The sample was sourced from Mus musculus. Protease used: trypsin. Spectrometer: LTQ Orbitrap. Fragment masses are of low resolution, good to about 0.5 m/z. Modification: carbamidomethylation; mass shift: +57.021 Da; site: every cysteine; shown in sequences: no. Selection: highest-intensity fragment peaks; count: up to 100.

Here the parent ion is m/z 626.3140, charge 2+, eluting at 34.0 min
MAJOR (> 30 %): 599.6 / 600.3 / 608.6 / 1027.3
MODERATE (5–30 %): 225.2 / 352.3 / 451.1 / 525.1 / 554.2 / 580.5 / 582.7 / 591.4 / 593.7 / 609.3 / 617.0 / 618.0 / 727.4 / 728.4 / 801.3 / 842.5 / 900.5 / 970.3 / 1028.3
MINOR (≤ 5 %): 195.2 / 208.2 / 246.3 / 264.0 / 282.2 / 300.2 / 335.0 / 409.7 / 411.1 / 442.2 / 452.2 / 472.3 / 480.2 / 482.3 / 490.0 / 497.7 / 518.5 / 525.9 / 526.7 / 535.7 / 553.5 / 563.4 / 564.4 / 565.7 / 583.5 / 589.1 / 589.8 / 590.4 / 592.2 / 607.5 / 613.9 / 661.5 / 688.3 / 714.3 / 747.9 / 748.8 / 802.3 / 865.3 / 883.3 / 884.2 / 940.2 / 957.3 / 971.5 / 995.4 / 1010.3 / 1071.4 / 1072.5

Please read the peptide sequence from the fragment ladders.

Given a precursor m/z of 626.3140 and a charge of 2+, the neutral mass equals 1250.613 Da.

The y series goes from the C-terminus, and its starting value is water plus a proton (19.018):
y ion 352.3: +333.3 = a gap, perhaps F + W, or M(+15.99) + W
y ion 451.1: +98.8 = V
y ion 727.4: +276.3 = a gap, perhaps E + F, or E + M(+15.99), or L/I + Y
y ion 842.5: +115.1 = D
y ion 970.3: +127.8 = K/Q
y ion 1027.3: +57.0 = G
MH+ exceeds the last y ion by 224.3, corresponding to a gap, perhaps H + S

Starting from a proton (1.007), the b series reads from the N-terminus:
b2 225.2: +224.2 = a gap, perhaps H + S
b3 282.2: +57.0 = G
b5 525.1: +242.9 = a gap, perhaps D + K/Q, or E + N, or G + W, or R + S
b7 801.3: +276.2 = a gap, perhaps E + F, or E + M(+15.99), or L/I + Y
b8 900.5: +99.2 = V
b9 957.3: +56.8 = G
b10 1071.4: +114.1 = N
Remainder from the last b ion to MH+ minus water: 162.2 = a gap that this step does not resolve

From these steps alone: [224.2 Da]G(K/Q)D[276.2 Da]VGN[162.2 Da].

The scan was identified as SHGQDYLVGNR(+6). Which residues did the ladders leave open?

The gap of 224.2 is SH, calculated 224.091.
The gap of 276.2 is YL, calculated 276.147.
The gap of 162.2 is R(+6), calculated 162.121.
Its calculated mass is 1250.610 Da, and the precursor gives 1250.613.

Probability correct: 0.99
Interpreted peaks: 352.3 = y3, 451.1 = y4, 727.4 = y6, 842.5 = y7, 970.3 = y8, 1027.3 = y9, 582.7 = y10²⁺, 225.2 = b2, 282.2 = b3, 525.1 = b5, 801.3 = b7, 900.5 = b8, 957.3 = b9, 1071.4 = b10, 883.3 = b8-NH3, 452.2 = y4 isotope, 728.4 = y6 isotope, 802.3 = b7 isotope, 884.2 = b8-NH3 isotope, 1028.3 = y9 isotope, 1072.5 = b10 isotope